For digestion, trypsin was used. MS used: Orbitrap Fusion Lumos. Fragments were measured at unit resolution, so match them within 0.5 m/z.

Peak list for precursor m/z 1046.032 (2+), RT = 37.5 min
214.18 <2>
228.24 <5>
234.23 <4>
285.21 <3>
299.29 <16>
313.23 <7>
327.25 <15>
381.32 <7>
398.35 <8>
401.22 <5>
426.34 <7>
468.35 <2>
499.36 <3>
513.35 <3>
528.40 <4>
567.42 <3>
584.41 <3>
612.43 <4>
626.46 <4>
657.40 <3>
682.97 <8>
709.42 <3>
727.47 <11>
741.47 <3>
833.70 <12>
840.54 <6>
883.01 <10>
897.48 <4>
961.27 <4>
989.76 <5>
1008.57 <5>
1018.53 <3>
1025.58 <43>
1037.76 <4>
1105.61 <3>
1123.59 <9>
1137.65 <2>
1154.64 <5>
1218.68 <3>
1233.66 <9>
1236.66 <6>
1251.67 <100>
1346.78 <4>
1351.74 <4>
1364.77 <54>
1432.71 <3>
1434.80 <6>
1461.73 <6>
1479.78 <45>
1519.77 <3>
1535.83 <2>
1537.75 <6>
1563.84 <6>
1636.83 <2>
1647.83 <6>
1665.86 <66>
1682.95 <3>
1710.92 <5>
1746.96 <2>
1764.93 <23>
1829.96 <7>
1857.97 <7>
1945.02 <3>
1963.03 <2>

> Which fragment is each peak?
| m/z | ion |
|---|---|
| 234.23 | y2 +SK |
| 381.32 | y3 +F |
| 528.40 | y4 +F |
| 657.40 | y5 +E |
| 1025.58 | y8 +PRD |
| 1154.64 | y9 +E |
| 1251.67 | y10 +P |
| 626.46 | y10 2+ |
| 1364.77 | y11 +L |
| 682.97 | y11 2+ |
| 1479.78 | y12 +D |
| 1665.86 | y13 +W |
| 833.70 | y13 2+ |
| 1764.93 | y14 +V |
| 883.01 | y14 2+ |
| 961.27 | y16 2+ +GV |
| 989.76 | y17 2+ +G |
| 228.24 | b3 +LGG |
| 327.25 | b4 +V |
| 426.34 | b5 +V |
| 612.43 | b6 +W |
| 727.47 | b7 +D |
| 840.54 | b8 +L |
| 1434.80 | b13 |
| 1563.84 | b14 +E |
| 1710.92 | b15 +F |
| 1857.97 | b16 +F |
| 1945.02 | b17 +S |
| 1008.57 | y8-NH3 |
| 1137.65 | y9-NH3 |
| 1233.66 | y10-H2O |
| 1346.78 | y11-H2O |
| 1461.73 | y12-H2O |
| 1647.83 | y13-H2O |
| 1746.96 | y14-H2O |
| 709.42 | b7-H2O |
| 299.29 | a4 |
| 398.35 | a5 |
| 584.41 | a6 |
| 1535.83 | a14 |
| 1682.95 | a15 |
| 1829.96 | a16 |

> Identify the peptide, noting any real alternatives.
1) LGGVVWDLPEPRDEFFSK [very strong]

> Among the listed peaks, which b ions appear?
b3, b4, b5, b6, b7, b8, b13, b14, b15, b16 and b17.